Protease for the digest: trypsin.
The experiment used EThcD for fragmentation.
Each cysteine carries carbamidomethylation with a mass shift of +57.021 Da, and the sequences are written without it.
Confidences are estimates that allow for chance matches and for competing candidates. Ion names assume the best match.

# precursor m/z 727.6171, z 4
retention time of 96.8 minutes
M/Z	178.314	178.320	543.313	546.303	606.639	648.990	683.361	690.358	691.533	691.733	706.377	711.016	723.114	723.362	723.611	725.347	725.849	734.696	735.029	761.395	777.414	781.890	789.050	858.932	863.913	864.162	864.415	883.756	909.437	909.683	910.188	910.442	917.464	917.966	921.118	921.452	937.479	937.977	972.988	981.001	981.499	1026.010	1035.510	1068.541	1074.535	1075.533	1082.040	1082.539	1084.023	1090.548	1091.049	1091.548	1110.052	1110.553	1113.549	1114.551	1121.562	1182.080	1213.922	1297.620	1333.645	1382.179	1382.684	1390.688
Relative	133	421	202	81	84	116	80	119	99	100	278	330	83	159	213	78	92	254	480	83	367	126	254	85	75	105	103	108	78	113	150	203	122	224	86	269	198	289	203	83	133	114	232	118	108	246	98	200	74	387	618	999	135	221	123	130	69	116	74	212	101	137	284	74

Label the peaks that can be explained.
543.313 → y5
546.303 → c5
648.990 → b19^3
683.361 → c6
690.358 → z6
706.377 → y6
711.016 → b20^3
723.114 → p-18^4
723.362 → b7
725.347 → c14^2
725.849 → c14^2+i
734.696 → b21^3
735.029 → b21^3+i
761.395 → z7
777.414 → y7
781.890 → c15^2
789.050 → b22^3
917.464 → c18^2
917.966 → c18^2+i
921.118 → b26^3
921.452 → b26^3+i
937.479 → z17^2
937.977 → z17^2+i
972.988 → b19^2
981.001 → y18^2
981.499 → c19^2
1035.510 → c10
1074.535 → c20^2
1075.533 → z9
1091.548 → y9
1110.052 → c21^2
1110.553 → c21^2+i
1113.549 → z21^2
1121.562 → y21^2
1182.080 → z22^2
1297.620 → c24^2
1382.179 → z26^2
1382.684 → z26^2+i

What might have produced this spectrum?
QFPVGHGSHATPSEIAVTQWAYPDAIK
Conf.: very high
Other possibilities: nothing close

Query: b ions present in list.
b7, b19, b20, b21, b22 and b26.